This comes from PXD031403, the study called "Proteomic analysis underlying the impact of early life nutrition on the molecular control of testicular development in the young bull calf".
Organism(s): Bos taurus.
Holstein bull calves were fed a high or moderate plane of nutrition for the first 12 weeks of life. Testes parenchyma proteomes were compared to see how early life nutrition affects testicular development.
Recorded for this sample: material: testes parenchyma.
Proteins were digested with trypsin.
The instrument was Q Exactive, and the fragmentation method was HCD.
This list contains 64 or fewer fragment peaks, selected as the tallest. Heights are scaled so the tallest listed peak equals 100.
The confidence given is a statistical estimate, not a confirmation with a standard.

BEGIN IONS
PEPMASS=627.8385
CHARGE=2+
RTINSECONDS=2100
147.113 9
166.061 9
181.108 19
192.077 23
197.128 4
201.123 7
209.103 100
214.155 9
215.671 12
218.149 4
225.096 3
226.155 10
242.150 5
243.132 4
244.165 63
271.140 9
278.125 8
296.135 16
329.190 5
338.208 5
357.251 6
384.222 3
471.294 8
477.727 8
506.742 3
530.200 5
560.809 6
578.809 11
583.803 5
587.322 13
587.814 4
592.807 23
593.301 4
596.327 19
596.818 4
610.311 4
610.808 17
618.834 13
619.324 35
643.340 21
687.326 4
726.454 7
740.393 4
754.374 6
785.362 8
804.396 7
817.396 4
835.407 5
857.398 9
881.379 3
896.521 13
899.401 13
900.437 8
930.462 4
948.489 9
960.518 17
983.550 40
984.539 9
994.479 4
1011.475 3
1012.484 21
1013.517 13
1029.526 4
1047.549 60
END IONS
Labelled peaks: y1 = 147.113, y2 = 218.149, y6 = 643.340, y8 = 900.437, y9 = 1013.517, b2 = 242.150, y2-NH3 = 201.123, y7-NH3 = 754.374, b3-NH3 = 338.208, a2 = 214.155, prec-H2O++ = 618.834, prec-NH3++ = 619.324
Candidates, best first:
1) QLLEQPQAEAK: 99%
Precursor mass error: +0.7 ppm
Bonds covered: 5 of 10
Protein: Dystrophin (DMD, A0AAA9T1N8)
Observed mass: 1253.662 Da
Stretches of unproven order: Q1-L2, E4-Q5, P6-E9
Probably mixed in: AHSSM[+15.9949]VGVNLPK, 2+, precursor 628.33. Ions: b2 = 209.103, y2 = 244.165, b3 = 296.135, y3 = 357.251, y4 = 471.294, b5 = 530.200, b8 = 785.362, b9 = 899.401, y9 = 960.518, b10 = 1012.484, y10 = 1047.549